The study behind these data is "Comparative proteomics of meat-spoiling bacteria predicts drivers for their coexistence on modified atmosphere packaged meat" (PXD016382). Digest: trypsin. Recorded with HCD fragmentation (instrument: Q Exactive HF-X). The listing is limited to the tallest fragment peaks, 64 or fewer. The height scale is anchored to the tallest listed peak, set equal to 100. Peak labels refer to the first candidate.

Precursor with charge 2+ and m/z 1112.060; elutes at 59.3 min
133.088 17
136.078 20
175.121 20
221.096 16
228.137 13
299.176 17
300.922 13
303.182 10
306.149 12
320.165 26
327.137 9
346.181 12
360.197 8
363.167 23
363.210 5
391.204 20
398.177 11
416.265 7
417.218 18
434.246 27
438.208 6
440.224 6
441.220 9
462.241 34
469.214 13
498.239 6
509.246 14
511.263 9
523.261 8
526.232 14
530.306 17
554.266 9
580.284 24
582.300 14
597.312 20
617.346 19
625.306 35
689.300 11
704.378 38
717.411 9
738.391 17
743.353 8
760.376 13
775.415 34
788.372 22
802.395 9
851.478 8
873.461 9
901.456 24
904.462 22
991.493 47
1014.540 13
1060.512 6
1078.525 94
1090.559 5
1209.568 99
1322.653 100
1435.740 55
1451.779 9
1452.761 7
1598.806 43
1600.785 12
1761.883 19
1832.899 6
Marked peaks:
175.121  y1 +R
303.182  y2 +Q
416.265  y3 +L
530.306  y4 +N
617.346  y5 +S
704.378  y6 +S
775.415  y7 +A
904.462  y8 +E
991.493  y9 +S
1078.525  y10 +S
1209.568  y11 +M
1322.653  y12 +I
1435.740  y13 +I
1598.806  y14 +Y
1761.883  y15 +Y
1832.899  y16 +A
221.096  b2 +YG
320.165  b3 +V
391.204  b4 +A
462.241  b5 +A
625.306  b6 +Y
788.372  b7 +Y
901.456  b8 +I
1014.540  b9 +I
1060.512  y10-H2O
363.210  a4
434.246  a5
597.312  a6
760.376  a7
873.461  a8
228.137  internal NL
299.176  internal GVAA
306.149  internal AAY
327.137  internal YY
398.177  internal AYY
440.224  internal YYI
469.214  internal AAYY
511.263  internal AYYI
136.078  immonium Y
Assignment: YGVAAYYIIMSSEASSNLQR, probability 99%
Intensity explained: 78%; Backbone bonds with an ion: 18 of 19; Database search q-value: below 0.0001; Order not fixed by the main ion series: Y1-G2